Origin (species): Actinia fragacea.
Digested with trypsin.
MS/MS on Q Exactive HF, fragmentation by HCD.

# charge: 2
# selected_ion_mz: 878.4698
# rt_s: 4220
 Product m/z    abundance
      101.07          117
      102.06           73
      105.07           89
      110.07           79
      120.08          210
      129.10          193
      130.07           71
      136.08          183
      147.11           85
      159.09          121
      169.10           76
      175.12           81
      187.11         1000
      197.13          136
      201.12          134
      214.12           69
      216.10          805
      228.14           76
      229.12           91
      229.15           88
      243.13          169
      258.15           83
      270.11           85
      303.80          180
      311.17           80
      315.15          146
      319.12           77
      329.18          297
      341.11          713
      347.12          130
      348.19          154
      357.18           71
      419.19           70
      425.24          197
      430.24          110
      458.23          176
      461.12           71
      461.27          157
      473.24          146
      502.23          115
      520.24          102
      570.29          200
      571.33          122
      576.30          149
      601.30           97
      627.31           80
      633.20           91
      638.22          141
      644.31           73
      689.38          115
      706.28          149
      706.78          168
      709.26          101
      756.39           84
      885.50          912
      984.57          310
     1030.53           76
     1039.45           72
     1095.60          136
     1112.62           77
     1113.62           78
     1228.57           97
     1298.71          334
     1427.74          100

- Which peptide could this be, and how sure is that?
  SQLEWQVPVIDISNK
Confidence: 0.99

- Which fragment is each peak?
  imm. Q	101.07
imm. E	102.06
y1-H2O	129.10
y1	147.11
imm. W	159.09
b2	216.10
b3-H2O	311.17
b3	329.18
y3	348.19
int(PVID)	425.24
b4	458.23
y4	461.27
y5	576.30
b5	644.31
y6	689.38
y8	885.50
y9	984.57
y10-NH3	1095.60
y10	1112.62
y10 13C	1113.62
y11	1298.71
y12	1427.74

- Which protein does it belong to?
  Coatomer subunit delta (LOC116287257, A0A6P8H2C2, Actinia tenebrosa), residues 440 to 454.

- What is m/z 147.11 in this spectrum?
  Peak at m/z 147.11, assigned y1: the last residue (K), charge 1+.

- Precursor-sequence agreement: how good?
  Calculation gives m/z 878.4674, hence an error of +2.7 ppm.

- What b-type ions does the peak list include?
  b2, b3, b4 and b5.